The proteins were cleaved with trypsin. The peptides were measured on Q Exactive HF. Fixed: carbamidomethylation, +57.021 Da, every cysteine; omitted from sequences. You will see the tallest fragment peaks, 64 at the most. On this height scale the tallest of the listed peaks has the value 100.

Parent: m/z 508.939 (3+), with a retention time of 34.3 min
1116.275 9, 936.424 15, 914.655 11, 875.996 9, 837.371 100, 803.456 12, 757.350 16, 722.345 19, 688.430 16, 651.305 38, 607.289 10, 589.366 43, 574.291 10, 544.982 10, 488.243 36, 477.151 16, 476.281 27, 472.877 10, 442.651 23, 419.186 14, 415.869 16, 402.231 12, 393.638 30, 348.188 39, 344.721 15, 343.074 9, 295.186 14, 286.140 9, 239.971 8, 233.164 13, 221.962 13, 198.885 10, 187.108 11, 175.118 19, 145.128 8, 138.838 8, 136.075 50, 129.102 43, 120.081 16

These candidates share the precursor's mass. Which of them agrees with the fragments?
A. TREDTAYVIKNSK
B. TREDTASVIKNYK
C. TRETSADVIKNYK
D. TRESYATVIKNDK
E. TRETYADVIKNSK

Candidate E, TRETYADVIKNSK. The b and y ions that match come to 9 for A, 0 for B, 1 for C, 0 for D and 14 for E.

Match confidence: confident
Fragment assignments: 129.102 (y1-H2O), 136.075 (imm(Y)), 286.140 (internal ADV), 295.186 (y5++), 344.721 (y6++), 348.188 (y3), 402.231 (y7++), 419.186 (b7++), 476.281 (y4), 488.243 (b4), 589.366 (y5), 651.305 (b5), 688.430 (y6), 722.345 (b6), 803.456 (y7), 837.371 (b7), 936.424 (b8)